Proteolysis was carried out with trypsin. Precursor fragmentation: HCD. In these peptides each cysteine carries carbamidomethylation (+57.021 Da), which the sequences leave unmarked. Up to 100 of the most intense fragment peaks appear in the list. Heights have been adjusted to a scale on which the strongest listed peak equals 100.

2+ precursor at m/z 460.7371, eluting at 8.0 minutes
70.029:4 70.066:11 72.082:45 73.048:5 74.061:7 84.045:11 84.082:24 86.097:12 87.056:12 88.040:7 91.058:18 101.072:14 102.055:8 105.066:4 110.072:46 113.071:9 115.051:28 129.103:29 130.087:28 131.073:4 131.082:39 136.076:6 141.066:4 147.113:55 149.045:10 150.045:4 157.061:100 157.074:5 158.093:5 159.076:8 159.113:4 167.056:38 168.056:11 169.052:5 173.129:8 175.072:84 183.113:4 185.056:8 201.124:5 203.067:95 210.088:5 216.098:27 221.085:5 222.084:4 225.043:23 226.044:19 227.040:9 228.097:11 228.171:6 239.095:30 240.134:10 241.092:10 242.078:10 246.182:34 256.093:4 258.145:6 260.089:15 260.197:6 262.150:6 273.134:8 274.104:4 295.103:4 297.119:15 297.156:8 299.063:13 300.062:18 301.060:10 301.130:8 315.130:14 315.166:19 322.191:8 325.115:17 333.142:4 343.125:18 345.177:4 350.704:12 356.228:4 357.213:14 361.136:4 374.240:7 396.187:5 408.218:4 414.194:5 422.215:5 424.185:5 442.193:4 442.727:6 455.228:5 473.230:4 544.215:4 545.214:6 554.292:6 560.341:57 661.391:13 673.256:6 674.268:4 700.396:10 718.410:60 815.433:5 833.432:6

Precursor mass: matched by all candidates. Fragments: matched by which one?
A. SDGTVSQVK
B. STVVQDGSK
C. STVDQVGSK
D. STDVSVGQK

A

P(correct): 0.99
Fragment matches: 72.082 imm V | 74.061 imm T | 84.045 imm Q-NH3 | 84.082 imm K-NH3 | 88.040 imm D | 101.072 imm Q | 129.103 y1-H2O | 130.087 y1-NH3 | 147.113 y1 | 175.072 a2 | 185.056 b2-H2O | 203.067 b2 | 228.171 y2-H2O | 240.134 internal GTV-H2O | 242.078 b3-H2O | 246.182 y2 | 256.093 internal DGT-H2O | 258.145 internal GTV | 260.089 b3 | 274.104 internal DGT | 297.156 internal VSQ-H2O | 315.166 internal VSQ | 322.191 y6-H2O^2+ | 333.142 a4 | 343.125 b4-H2O | 345.177 internal GTVS | 350.704 y7-H2O^2+ | 356.228 y3-H2O | 357.213 y3-NH3 | 361.136 b4 | 374.240 y3 | 408.218 y8-H2O^2+ | 442.193 b5-H2O | 560.341 y5 | 661.391 y6 | 700.396 y7-H2O | 718.410 y7 | 815.433 y8-H2O | 833.432 y8